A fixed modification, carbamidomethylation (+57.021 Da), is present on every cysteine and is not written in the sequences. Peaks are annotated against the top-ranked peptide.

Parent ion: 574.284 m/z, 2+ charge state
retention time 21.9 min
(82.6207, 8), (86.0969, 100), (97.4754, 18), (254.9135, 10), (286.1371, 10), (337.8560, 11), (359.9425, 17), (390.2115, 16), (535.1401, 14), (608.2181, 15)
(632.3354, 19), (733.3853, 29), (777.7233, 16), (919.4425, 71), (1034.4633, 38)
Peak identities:
mz,ion
390.2115,y_3
632.3354,y_5
733.3853,y_6
919.4425,y_8
1034.4633,y_9
286.1371,b_3
86.0969,L/I immonium
Match: IDGETEIQSR (99%)
Modified residues: none
Chemical formula: C46H78N14O20
Share of listed intensity explained: 72%
Bond coverage: 6 of 9
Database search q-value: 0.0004
Source protein: Uncharacterized protein (GSPATT00006060001, A0C090)
Neutral mass: 1146.553 Da

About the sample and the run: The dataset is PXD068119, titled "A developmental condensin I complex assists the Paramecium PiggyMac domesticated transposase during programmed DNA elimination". The analysed material came from Paramecium tetraurelia. Digested with trypsin. Instrument used: timsTOF Pro 2.